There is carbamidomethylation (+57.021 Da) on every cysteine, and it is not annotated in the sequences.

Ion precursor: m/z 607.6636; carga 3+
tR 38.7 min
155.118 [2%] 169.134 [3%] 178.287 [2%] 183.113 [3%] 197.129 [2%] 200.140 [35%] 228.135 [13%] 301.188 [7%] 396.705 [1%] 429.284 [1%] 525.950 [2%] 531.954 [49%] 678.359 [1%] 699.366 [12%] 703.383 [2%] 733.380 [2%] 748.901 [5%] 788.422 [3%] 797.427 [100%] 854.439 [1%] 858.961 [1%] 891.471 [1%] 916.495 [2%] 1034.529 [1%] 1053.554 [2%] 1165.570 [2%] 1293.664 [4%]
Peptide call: NIPVGSTVHNVE(me)MKPGK [highly likely]
PTMs: methylation on E12; Theoretical neutral mass: 1819.9615 Da; Error: +4.1 ppm; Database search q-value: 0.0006; From protein: Large ribosomal subunit protein uL2 (rplB, P60424); Protein positions: 134-150; Species: Escherichia coli; Measured neutral mass: 1819.969 Da; Order taken from the database: N1-I2, G5-V8, N10-V11, E12-M13, P15-K17
Annotation: y3 +PGK 301.188, y4 +K 429.284, y6 +E(me)M 703.383, y8 +NV 916.495, y9 +H 1053.554, y13++ 699.366, y14++ +V 748.901, y15++ +P 797.427, y15+++ 531.954, b2 +NI 228.135, y15-H2O++ 788.422, a2 200.140, internal-PV-CO 169.134, internal-PV 197.129

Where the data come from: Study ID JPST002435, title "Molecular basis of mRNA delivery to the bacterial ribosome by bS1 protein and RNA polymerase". The material is from Escherichia coli. Conditions of this sample: fraction: peptide SEC fraction 10. The sample was digested using trypsin. For these measurements the instrument was Orbitrap Fusion Lumos and fragmentation was done by HCD.